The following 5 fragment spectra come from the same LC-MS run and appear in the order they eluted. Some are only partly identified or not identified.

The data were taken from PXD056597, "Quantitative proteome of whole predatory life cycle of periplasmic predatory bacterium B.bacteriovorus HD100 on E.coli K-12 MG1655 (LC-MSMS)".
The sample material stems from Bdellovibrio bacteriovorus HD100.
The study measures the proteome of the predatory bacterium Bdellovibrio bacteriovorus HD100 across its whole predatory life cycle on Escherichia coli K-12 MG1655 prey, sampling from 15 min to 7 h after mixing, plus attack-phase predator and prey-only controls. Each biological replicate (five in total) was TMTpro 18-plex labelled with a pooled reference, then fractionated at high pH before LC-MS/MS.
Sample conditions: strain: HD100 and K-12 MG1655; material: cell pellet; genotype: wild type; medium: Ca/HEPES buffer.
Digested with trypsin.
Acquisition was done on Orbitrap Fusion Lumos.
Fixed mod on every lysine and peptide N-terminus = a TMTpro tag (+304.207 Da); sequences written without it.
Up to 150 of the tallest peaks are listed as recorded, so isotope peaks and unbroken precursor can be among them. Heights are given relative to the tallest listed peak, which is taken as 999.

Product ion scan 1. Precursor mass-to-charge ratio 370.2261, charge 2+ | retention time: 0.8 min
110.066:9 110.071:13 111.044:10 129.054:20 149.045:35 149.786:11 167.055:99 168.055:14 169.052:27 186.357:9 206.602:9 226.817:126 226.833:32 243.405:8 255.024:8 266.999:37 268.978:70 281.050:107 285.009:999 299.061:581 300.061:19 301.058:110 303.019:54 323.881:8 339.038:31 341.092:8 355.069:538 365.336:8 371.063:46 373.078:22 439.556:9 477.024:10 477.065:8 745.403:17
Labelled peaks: none
Peptide call: no reliable match
Precursor neutral mass: 738.438 Da

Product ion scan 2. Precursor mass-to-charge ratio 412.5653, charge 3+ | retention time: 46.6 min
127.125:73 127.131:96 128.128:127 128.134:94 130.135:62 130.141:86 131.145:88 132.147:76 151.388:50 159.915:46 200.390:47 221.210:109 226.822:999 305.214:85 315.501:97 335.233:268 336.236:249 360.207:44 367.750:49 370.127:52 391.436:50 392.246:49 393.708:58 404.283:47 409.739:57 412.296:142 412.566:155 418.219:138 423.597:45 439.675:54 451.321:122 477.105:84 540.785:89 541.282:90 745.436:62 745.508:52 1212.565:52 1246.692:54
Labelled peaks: none
Peptide call: no reliable match
Precursor neutral mass: 1234.674 Da

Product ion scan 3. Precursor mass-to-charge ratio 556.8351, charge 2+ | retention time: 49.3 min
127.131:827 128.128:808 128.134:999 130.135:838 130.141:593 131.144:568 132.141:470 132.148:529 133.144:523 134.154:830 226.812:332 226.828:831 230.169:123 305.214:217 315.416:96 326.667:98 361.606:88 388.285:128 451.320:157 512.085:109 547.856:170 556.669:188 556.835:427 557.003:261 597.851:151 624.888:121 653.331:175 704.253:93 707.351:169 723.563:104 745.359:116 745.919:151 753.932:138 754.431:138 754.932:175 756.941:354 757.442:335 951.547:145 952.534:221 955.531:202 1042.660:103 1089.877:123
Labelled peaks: none
Peptide call: unknown
Precursor neutral mass: 1111.656 Da

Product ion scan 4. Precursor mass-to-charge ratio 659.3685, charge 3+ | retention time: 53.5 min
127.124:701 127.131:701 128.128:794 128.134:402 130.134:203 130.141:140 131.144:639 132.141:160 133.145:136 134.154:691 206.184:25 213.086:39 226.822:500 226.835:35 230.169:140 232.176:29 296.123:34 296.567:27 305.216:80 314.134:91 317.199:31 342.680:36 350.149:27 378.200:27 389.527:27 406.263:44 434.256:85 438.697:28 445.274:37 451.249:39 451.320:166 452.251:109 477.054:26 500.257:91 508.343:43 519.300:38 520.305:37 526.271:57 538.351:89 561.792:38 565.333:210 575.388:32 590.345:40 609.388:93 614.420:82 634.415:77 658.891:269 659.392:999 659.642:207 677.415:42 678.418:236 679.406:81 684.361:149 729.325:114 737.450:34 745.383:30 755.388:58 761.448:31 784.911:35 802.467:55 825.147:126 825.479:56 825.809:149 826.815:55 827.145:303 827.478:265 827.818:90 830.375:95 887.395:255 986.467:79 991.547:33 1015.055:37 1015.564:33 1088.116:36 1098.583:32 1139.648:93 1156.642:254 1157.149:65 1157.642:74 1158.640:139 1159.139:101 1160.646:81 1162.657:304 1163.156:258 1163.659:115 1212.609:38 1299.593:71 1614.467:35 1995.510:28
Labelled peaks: 127.124 -> tag reporter, 127.131 -> tag reporter, 128.128 -> tag reporter, 128.134 -> tag reporter, 130.134 -> tag reporter, 130.141 -> tag reporter, 131.144 -> tag reporter, 132.141 -> tag reporter, 133.145 -> tag reporter, 134.154 -> tag reporter, 305.216 -> cleaved tag, 445.274 -> y6-H2O^2, 451.320 -> y1, 538.351 -> y2, 609.388 -> y3, 737.450 -> y4, 755.388 -> b4
Peptide call: SYEANVTAVQASK
Conf.: probable
Modified residues: only the fixed ones
Chemical formula: C74[13C]14H144N18[15N]4O28
Explained intensity: 40%
Backbone bonds with an ion: 5 of 12
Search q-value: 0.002
Precursor neutral mass: 1975.084 Da
Another precursor seems to contribute: M[Oxidation]LLPDTVGTGGDSHTR (3+, m/z 659.67): 500.257 -> y4, 565.333 -> b2, 678.418 -> b3, 729.325 -> y7, 830.375 -> y8, 887.395 -> y9, 986.467 -> y10, 991.547 -> b6, 1299.593 -> y13

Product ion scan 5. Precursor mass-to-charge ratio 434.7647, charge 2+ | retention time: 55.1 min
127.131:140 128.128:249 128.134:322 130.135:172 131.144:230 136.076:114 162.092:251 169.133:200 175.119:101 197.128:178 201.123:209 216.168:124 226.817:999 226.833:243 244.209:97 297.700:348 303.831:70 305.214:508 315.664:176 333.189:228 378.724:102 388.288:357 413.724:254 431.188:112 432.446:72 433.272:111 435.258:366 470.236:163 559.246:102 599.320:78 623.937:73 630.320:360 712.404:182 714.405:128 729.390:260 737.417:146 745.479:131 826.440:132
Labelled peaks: none
Peptide call: no confident match
Precursor neutral mass: 867.515 Da